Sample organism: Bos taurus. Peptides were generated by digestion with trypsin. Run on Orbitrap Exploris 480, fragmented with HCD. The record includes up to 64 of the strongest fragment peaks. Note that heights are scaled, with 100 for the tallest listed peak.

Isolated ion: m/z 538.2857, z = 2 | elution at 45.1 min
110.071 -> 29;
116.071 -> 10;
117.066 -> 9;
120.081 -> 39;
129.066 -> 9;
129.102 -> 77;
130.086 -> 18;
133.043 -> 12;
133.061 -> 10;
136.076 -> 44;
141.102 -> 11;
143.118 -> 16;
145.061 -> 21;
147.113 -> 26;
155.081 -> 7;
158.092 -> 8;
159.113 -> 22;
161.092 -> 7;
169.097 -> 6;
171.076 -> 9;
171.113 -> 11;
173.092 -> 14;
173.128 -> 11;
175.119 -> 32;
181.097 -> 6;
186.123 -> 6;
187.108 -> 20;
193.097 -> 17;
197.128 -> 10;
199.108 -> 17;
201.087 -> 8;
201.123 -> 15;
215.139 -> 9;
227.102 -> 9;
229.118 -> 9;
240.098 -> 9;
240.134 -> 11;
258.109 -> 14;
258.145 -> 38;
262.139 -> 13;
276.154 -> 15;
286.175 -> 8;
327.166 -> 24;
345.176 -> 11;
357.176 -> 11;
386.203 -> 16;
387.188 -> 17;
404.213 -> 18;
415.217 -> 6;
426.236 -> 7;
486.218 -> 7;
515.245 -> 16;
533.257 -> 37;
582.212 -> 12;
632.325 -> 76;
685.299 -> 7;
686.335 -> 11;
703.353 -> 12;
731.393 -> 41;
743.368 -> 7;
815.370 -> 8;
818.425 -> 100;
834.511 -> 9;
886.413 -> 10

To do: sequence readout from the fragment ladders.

A neutral mass of 1074.557 Da follows from the precursor at m/z 538.2857 with charge 2+.

Reading the y ions from the C-terminus, with water plus a proton (19.018) as the start:
y1 147.113: +128.095 = K
y2 276.154: +129.041 = E
y3 404.213: +128.059 = Q
y4 533.257: +129.044 = E
y5 632.325: +99.068 = V
y6 731.393: +99.068 = V
y7 818.425: +87.032 = S
What remains between the final y ion and the whole peptide (MH+)? 257.14 = a gap that could be E + K, or R + T

b series, reading in from the N-terminus, initial value a proton (1.007):
b2 145.061: +144.054 = a gap that could be G + S
b3 258.145: +113.084 = L/I
b4 345.176: +87.031 = S

From these steps alone: <144.054>LSVVEQEK. Mass does not tell L from I, so L stands for either.

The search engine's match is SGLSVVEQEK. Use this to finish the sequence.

144.054 Da is SG, whose residues add up to 144.053.
The peptide's calculated mass is 1074.556 Da.

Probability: 99%
Ions assigned: 117.066 = a2+ | 129.102 = y1-H2O+ | 130.086 = y1-NH3+ | 143.118 = internal GL-CO | 145.061 = b2+ | 147.113 = y1+ | 159.113 = internal SV-CO | 169.097 = internal SV-H2O | 171.113 = internal GL | 173.128 = internal LS-CO | 187.108 = internal SV | 201.123 = internal LS | 229.118 = internal VE | 240.098 = internal EQ-H2O | 240.134 = b3-H2O+ | 258.109 = internal EQ | 258.145 = b3+ | 276.154 = y2+ | 286.175 = internal SVV | 327.166 = b4-H2O+ | 345.176 = b4+ | 357.176 = internal VEQ | 386.203 = y3-H2O+ | 387.188 = y3-NH3+ | 404.213 = y3+ | 415.217 = internal SVVE | 426.236 = b5-H2O+ | 486.218 = internal VEQE | 515.245 = y4-H2O+ | 533.257 = y4+ | 632.325 = y5+ | 731.393 = y6+ | 818.425 = y7+